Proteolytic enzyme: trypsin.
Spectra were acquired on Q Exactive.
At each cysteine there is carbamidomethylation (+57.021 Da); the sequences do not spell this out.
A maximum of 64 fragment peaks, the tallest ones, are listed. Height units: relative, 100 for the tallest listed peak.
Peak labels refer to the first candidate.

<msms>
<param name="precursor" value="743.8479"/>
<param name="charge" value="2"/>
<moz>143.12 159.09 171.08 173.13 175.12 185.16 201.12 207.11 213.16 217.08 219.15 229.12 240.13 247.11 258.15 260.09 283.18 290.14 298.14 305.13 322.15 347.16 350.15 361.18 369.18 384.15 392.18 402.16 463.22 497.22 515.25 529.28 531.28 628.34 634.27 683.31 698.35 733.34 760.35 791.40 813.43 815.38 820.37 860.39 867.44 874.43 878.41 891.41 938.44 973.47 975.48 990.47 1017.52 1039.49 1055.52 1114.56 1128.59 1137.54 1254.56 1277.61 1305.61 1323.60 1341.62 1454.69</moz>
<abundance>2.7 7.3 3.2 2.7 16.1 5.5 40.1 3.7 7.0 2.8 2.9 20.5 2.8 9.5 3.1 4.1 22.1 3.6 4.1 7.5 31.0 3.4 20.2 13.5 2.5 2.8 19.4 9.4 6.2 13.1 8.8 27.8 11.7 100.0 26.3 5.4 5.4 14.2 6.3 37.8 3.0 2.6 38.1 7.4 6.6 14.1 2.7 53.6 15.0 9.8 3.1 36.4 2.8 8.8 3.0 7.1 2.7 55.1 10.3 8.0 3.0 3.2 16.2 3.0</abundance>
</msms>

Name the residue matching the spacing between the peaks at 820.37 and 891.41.
Measured gap 71.04 versus residue mass 71.04: a match to alanine (A).

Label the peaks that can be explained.
159.09 W immonium | 175.12 y1 | 240.13 int VAS-H2O | 258.15 int VAS | 322.15 a2 | 350.15 b2 | 497.22 b3 | 634.27 y5 | 733.34 y6 | 820.37 y7 | 891.41 y8 | 990.47 y9 | 1137.54 y10

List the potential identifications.
WYFVASVGQCNR
Reliability: 98%

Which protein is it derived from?
Papilin (PAPLN, O95428), residues 770 to 781.